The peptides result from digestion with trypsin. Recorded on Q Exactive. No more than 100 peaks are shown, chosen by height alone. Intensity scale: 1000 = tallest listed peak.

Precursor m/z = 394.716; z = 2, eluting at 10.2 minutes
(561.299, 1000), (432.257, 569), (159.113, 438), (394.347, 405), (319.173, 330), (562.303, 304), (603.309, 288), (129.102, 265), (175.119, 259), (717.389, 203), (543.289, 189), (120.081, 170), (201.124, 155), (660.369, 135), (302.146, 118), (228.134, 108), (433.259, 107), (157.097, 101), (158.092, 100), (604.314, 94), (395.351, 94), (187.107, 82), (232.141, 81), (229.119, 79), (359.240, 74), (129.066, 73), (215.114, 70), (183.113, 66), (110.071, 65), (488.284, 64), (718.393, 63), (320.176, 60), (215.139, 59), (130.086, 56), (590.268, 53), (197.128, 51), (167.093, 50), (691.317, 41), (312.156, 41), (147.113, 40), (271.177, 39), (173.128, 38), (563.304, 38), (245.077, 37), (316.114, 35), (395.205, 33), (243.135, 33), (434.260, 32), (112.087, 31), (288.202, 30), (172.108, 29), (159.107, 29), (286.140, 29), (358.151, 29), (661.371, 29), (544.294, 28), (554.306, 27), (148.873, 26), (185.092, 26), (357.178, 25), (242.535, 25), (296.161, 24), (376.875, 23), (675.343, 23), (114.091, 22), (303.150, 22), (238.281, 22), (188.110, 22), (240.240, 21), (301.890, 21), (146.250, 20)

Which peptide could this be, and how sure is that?
AGVELSGR
Posterior probability: 99%

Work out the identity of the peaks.
imm(R-NH3) (112.087); b2 (129.066); internal-GV-CO (129.102); internal-GV (157.097); y1-NH3 (158.092); internal-LS-CO (173.128); y1 (175.119); internal-LS-H2O (183.113); internal-LS (201.124); y2-NH3 (215.114); internal-EL-CO (215.139); b3 (228.134); internal-VE (229.119); y2 (232.141); internal-EL (243.135); internal-GVE (286.140); y3-NH3 (302.146); y3-NH3 13C (303.150); y3 (319.173); y3 13C (320.176); b4 (357.178); y4 (432.257); y4 13C (433.259); y4 13C2 (434.260); y5-H2O (543.289); y5-H2O 13C (544.294); y5 (561.299); y5 13C (562.303); y5 13C2 (563.304); y6 (660.369); y6 13C (661.371); y7 (717.389); y7 13C (718.393)